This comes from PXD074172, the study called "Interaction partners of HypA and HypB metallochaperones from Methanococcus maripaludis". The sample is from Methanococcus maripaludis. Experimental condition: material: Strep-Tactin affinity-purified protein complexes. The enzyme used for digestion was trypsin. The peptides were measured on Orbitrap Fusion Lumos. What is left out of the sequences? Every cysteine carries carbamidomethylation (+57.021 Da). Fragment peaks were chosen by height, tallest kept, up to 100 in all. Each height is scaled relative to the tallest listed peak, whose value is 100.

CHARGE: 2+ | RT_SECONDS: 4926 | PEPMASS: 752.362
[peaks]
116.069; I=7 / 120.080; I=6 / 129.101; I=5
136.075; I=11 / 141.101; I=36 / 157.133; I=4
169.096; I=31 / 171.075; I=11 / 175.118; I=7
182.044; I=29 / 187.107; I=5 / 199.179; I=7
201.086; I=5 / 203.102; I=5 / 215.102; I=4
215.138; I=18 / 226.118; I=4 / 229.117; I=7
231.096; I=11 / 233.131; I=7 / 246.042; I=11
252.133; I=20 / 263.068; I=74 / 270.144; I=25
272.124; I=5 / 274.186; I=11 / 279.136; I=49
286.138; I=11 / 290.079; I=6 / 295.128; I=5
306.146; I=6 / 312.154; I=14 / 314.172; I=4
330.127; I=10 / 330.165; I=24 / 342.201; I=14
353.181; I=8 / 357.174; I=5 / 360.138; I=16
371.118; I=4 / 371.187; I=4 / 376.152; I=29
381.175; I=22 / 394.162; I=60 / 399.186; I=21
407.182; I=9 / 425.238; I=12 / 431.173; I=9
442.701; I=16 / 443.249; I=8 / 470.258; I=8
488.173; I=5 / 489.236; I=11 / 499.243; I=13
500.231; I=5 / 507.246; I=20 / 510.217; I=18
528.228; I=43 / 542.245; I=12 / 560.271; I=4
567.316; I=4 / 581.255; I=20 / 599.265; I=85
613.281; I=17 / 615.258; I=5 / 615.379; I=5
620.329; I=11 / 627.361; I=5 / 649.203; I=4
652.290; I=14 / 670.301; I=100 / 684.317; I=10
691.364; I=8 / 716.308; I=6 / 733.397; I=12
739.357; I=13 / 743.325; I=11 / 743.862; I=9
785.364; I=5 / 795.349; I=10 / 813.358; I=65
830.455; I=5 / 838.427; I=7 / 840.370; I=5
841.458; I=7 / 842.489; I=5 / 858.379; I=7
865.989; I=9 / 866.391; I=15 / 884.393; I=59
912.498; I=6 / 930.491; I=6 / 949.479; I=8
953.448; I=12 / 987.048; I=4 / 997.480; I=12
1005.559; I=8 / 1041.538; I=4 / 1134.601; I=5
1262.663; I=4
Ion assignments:
279.136: y2 +M[Oxidation]L
169.096: b2 +[Delta:H(2)C(2)]-AA
270.144: b3 +T
399.186: b4 +E
528.228: b5 +E
599.265: b6 +A
670.301: b7 +A
215.138: y2-64
841.458: y8-64
912.498: y9-64
1041.538: y10-64
252.133: b3-18
381.175: b4-18
510.217: b5-18
581.255: b6-18
652.290: b7-18
141.101: a2
500.231: a5
272.124: int EAA
314.172: int EAL
330.127: int EEA
360.138: int TEE
431.173: int ATEE
Best match: [Delta:H(2)C(2)]-AATEEAAEALIEM[Oxidation]L
Estimated confidence: fairly high
Lower-ranked matches: none
Modified residues: an acetaldehyde adduct on the N-terminus and oxidation on M13
Theoretical neutral mass: 1502.7174 Da
Cleavages seen: 7 of 13
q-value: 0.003
Species: Methanococcus maripaludis
Neutral mass: 1502.709 Da
Order not shown by the fragments: A1-A2, E8-E12, M13-L14